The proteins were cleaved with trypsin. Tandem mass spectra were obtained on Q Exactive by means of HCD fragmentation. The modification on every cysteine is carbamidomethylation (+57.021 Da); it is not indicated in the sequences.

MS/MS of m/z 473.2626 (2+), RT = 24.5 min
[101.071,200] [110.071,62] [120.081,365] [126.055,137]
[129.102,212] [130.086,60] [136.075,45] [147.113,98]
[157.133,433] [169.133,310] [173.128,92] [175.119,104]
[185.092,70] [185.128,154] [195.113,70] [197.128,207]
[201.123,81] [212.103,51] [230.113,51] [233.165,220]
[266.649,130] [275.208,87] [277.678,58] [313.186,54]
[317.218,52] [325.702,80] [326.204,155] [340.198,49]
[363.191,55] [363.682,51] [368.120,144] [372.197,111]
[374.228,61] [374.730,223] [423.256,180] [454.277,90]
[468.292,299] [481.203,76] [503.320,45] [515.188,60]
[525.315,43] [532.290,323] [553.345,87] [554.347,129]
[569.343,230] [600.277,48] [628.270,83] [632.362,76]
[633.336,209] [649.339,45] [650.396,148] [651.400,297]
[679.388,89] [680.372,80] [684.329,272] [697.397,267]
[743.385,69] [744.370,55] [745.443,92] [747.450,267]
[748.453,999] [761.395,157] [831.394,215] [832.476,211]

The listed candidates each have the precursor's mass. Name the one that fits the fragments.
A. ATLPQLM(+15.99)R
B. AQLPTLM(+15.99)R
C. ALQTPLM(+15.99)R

C. The matched b and y ions number 1 for A, 3 for B and 7 for C.

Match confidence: secure, 98%
Assigned peaks:
y1	175.119
y4	532.290
y4^2	266.649
y5	633.336
y6	761.395
b2	185.128
b3	313.186
y4-CH4SO	468.292
y5-CH4SO	569.343
y6-CH4SO	697.397
y6-H2O	743.385
y6-NH3	744.370
y6-H2O^2	372.197
a2	157.133
imm(Q)	101.071
Likely interfering peptide: ISLELDKK [z=2] - y1 147.113, b2 201.123, y2 275.208, y4 503.320, y5 632.362, y6 745.443, y7 832.476